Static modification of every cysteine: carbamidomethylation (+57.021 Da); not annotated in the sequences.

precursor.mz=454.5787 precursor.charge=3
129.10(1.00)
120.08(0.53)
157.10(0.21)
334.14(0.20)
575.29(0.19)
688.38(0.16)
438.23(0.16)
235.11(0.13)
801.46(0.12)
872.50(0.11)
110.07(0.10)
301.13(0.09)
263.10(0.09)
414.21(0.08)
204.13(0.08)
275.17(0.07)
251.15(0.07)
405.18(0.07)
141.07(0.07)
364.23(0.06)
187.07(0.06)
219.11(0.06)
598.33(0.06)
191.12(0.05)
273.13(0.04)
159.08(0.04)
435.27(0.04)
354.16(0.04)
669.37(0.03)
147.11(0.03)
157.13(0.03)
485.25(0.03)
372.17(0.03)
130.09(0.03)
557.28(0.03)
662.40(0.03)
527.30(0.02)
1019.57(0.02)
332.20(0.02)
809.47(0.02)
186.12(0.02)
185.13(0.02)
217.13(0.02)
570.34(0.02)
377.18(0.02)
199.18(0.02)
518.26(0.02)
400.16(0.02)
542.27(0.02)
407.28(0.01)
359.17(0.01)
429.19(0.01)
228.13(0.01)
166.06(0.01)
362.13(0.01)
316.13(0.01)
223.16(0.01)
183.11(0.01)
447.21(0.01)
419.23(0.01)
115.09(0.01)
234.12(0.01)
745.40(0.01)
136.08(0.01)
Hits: {"GVADFAIIHYAGK": "very high, 99%"}
Calculated monoisotopic mass: 1360.7139 Da | Precursor error: +0.2 ppm | Share of listed intensity explained: 89% | Bonds covered: 11 of 12 | Precursor neutral mass: 1360.714 Da
Fragment ions:
110.07 imm(H)
120.08 imm(F)
129.10 a2
130.09 y1-17
136.08 imm(Y)
147.11 y1
157.10 b2
157.13 int AI-28
159.08 int AD-28
185.13 int AI
186.12 y2-18
187.07 int AD
191.12 int FA-28
204.13 y2
219.11 int FA
223.16 int IH-28
228.13 b3
235.11 int YA
251.15 int IH
263.10 int DF
273.13 int HY-28
275.17 y3
301.13 int HY
332.20 int FAI
334.14 int ADF
364.23 int IIH
372.17 int HYA
405.18 int ADFA
414.21 int IHY
429.19 int HYAG
435.27 int AIIH
438.23 y4
485.25 int IHYA
527.30 int IIHY
575.29 y5
688.38 y6
801.46 y7
872.50 y8
1019.57 y9

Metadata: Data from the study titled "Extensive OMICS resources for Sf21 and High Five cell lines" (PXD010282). Species in the dataset: Spodoptera frugiperda and Trichoplusia ni. Recorded for this sample: strain: Sf21; material: cells; extract: tryptic peptides, high pH reversed-phase prefractionated; method: MaxQuant Andromeda peak list, HCD FTMS. The digest was prepared with trypsin. Charge deconvolution was applied to those fragments whose charge was readable.